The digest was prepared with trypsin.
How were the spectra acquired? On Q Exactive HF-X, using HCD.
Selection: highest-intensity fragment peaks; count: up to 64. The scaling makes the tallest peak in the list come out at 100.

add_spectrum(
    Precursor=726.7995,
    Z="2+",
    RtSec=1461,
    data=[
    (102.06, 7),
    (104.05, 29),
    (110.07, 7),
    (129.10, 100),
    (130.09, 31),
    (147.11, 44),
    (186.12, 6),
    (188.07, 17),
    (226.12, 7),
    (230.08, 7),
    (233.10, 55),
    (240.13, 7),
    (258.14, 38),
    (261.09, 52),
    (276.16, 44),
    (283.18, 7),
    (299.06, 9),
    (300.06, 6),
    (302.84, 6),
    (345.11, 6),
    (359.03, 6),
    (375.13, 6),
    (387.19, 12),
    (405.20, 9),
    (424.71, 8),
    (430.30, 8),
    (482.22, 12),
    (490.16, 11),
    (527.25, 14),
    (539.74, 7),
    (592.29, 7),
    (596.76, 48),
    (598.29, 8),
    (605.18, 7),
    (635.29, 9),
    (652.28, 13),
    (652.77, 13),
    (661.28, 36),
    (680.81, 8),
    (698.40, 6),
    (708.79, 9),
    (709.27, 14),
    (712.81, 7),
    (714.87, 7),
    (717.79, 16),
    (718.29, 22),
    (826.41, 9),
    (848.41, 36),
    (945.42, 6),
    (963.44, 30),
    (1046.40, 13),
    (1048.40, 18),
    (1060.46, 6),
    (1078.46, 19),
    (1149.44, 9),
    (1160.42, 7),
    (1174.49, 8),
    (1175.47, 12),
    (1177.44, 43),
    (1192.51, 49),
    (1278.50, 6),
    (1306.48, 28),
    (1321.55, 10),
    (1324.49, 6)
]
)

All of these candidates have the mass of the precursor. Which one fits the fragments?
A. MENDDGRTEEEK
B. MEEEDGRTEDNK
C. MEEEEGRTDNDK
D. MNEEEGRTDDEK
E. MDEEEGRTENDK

MENDDGRTEEEK, option A. Count the b and y ions that match: 21 for A, 7 for B, 7 for C, 9 for D and 4 for E.

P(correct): 99%
Peak identities:
ion	m/z
imm E	102.06
imm M	104.05
y1-H2O	129.10
y1-NH3	130.09
y1	147.11
ND internal	230.08
a2	233.10
y2-H2O	258.14
b2	261.09
y2	276.16
NDD internal	345.11
b3	375.13
y3-H2O	387.19
y3	405.20
y7 2+	424.71
y8 2+	482.22
b4	490.16
y9 2+	539.74
y10 2+	596.76
b5	605.18
y5	635.29
y11-H2O 2+	652.28
y11-NH3 2+	652.77
y11 2+	661.28
precursor-H2O 2+	717.79
precursor-NH3 2+	718.29
y7	848.41
y8-H2O	945.42
y8	963.44
b9	1048.40
y9-H2O	1060.46
y9	1078.46
a10	1149.44
b10-NH3	1160.42
y10-H2O	1174.49
y10-NH3	1175.47
b10	1177.44
y10	1192.51
a11	1278.50
b11	1306.48
y11	1321.55